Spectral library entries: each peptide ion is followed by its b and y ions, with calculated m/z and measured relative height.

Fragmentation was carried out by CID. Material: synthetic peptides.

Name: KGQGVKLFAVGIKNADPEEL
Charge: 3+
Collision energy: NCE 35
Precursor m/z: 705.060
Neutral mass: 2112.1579
m/z	RelativeIntensity	label
261.145	3	y2
356.229	8	b7(2+)
470.272	6	b5
487.240	23	y4
514.767	6	y9(2+)
543.277	6	y10(2+)
598.367	1	b6
599.869	13	b12(2+)
602.267	9	y5
628.330	3	y12(2+)
663.916	5	b13(2+)
673.304	3	y6
756.456	19	b15(2+)
787.347	1	y7
813.970	100	b16(2+)
822.454	5	y15(2+)
858.520	3	b8
862.496	6	b17(2+)
900.499	1	y17(2+)
915.442	4	y8
927.018	65	b18(2+)
929.557	4	b9
991.539	28	b19(2+)
993.039	20	y19(2+)
1028.526	3	y9
1085.547	8	y10
1184.616	1	y11

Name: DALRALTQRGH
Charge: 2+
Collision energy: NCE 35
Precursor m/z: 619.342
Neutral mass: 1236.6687
m/z	RelativeIntensity	label
213.098	2	y2
456.257	6	b4
469.768	2	y8(2+)
497.258	5	y4
513.296	13	b9(2+)
526.310	3	y9(2+)
527.294	3	b5
541.807	7	b10(2+)
561.828	100	y10(2+)
598.306	9	y5
640.378	3	b6
711.390	4	y6
741.425	2	b7
782.427	10	y7
869.484	3	b8
1025.585	1	b9
1082.607	1	b10

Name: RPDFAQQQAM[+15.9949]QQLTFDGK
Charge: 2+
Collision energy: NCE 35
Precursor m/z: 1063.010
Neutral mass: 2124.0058
m/z	RelativeIntensity	label
369.188	29	b3
466.230	43	y4
516.257	29	b4
567.277	43	y5
587.294	14	b5
680.361	29	y6
715.352	43	b6
723.333	29	b12(2+)
779.875	43	b13(2+)
830.399	29	b14(2+)
843.411	29	b7
903.933	14	b15(2+)
936.479	29	y8
961.447	100	b16(2+)
971.469	57	b8
989.957	29	b17(2+)
1042.506	71	b9
1154.551	14	y10
1189.542	43	b10
1317.600	43	b11
1445.659	29	b12
1558.743	71	b13
1609.764	14	y14
1659.791	43	b14
1756.832	57	y15
1806.859	29	b15
1871.859	57	y16
1921.886	71	b16

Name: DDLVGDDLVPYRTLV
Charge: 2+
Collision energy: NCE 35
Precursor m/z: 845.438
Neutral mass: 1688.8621
m/z	RelativeIntensity	label
344.145	2	b3
443.214	2	b4
488.319	2	y4
500.235	2	b5
615.262	3	b6
673.869	1	y12(2+)
730.289	8	b7
748.435	100	y6
786.899	31	b14(2+)
942.441	61	b9
960.588	2	y8
1075.615	1	y9
1202.558	1	b11
1247.663	6	y11
1358.659	2	b12
1459.816	1	y13

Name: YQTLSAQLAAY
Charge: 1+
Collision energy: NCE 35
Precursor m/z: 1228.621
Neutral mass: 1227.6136
m/z	RelativeIntensity	label
565.298	3	y5
636.335	2	y6
664.330	4	b6
723.367	2	y7
792.389	8	b7
836.451	1	y8
905.473	25	b8
937.499	4	y9
976.510	49	b9
1047.547	100	b10

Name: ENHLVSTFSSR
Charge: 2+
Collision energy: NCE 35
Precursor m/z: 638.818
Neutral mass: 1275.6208
m/z	RelativeIntensity	label
349.183	6	y3
381.152	21	b3
448.745	6	y8(2+)
494.236	24	b4
496.251	9	y4
517.275	73	y9(2+)
574.296	12	y10(2+)
593.304	27	b5
597.299	12	y5
680.336	3	b6
684.331	88	y6
783.400	100	y7
896.484	39	y8
1033.542	9	y9

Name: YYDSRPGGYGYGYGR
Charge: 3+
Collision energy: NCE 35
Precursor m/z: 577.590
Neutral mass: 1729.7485
m/z	RelativeIntensity	label
327.134	6	b2
442.161	2	b3
452.225	4	y4
523.738	6	y10(2+)
530.230	2	b9(2+)
558.741	1	b10(2+)
615.289	1	y5
640.273	2	b11(2+)
645.305	9	y12(2+)
672.310	2	y6
685.294	2	b5
702.818	100	y13(2+)
784.350	14	y14(2+)

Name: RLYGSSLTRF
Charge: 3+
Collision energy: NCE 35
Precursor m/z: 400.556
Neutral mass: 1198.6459
m/z	RelativeIntensity	label
166.086	8	y1
268.663	2	y4(2+)
312.179	2	y5(2+)
322.187	2	y2
389.216	100	b7(2+)
423.235	11	y3
439.740	2	b8(2+)
517.791	4	b9(2+)
536.319	4	y4
577.309	2	b5
623.351	1	y5
664.341	2	b6